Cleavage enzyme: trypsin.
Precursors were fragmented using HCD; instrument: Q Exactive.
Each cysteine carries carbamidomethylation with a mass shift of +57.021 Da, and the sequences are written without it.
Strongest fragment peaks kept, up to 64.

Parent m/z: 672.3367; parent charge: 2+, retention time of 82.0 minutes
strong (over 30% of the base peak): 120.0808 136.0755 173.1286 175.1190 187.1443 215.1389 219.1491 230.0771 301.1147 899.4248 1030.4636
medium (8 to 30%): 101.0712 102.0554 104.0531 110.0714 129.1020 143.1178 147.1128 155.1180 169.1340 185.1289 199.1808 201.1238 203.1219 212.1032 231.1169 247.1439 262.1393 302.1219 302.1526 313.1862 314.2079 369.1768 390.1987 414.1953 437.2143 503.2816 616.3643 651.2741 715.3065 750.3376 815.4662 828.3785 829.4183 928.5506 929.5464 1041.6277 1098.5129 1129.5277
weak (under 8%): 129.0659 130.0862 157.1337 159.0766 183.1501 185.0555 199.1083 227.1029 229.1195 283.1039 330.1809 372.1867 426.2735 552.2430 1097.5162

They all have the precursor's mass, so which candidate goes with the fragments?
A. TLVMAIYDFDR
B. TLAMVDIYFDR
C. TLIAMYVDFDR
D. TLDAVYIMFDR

(A)

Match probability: 0.99
Peak labels: M immonium = 104.0531 | F immonium = 120.0808 | Y immonium = 136.0755 | int AI-CO = 157.1337 | y1 = 175.1190 | int AI = 185.1289 | a2 = 187.1443 | int VM-CO = 203.1219 | b2 = 215.1389 | int VM = 231.1169 | int VMA = 302.1526 | b3 = 314.2079 | y3 = 437.2143 | y4 = 552.2430 | y5 = 715.3065 | y6 = 828.3785 | y7 = 899.4248 | y8 = 1030.4636 | y9 = 1129.5277
Likely also present: DNALLAQLIQDK (2+), giving y1 = 147.1128 | b2 = 230.0771 | y2 = 262.1393 | b3 = 301.1147 | y3 = 390.1987 | b4 = 414.1953 | y4 = 503.2816 | y5 = 616.3643 | y7 = 815.4662 | y8 = 928.5506 | y9 = 1041.6277